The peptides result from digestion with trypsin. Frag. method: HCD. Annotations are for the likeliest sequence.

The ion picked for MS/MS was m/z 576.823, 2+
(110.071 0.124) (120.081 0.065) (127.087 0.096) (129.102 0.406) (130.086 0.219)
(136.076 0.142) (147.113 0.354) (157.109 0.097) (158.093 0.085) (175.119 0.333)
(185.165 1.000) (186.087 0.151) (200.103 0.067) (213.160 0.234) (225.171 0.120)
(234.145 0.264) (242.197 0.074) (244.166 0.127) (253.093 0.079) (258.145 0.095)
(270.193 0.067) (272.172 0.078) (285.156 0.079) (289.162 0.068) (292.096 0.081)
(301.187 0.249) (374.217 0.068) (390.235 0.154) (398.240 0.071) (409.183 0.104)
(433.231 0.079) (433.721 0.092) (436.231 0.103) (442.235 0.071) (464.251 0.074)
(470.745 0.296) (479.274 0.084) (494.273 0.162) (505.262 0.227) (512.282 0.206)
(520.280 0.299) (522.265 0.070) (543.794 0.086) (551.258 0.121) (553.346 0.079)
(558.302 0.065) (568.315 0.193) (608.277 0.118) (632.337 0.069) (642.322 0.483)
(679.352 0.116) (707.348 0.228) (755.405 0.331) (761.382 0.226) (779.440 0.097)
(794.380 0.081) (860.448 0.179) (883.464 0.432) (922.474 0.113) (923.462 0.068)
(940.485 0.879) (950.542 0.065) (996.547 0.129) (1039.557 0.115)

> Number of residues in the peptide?
It has 11 residues.

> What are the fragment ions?
y1 +K at 147.11, y2 +S at 234.15, y4 +GV at 390.24, y5 +D at 505.26, y6 +H at 642.32, y7 +I at 755.41, y8 +Q at 883.46, y8²⁺ at 442.24, y9 +G at 940.49, y9²⁺ at 470.75, y10 +V at 1039.56, y10²⁺ at 520.28, b2 +LV at 213.16, b4 +GQ at 398.24, y1-H2O at 129.10, y1-NH3 at 130.09, y8-H2O²⁺ at 433.23, y8-NH3²⁺ at 433.72, y9-H2O at 922.47, y9-NH3 at 923.46, a2 at 185.17, precursor-NH3²⁺ at 568.32, internal GQ-CO at 158.09, internal GQ at 186.09, internal HD at 253.09, internal VGQ at 285.16, internal HDGV at 409.18, internal GQIH at 436.23, H immonium at 110.07

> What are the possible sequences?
{"LVGQIHDGVSK": "firm"}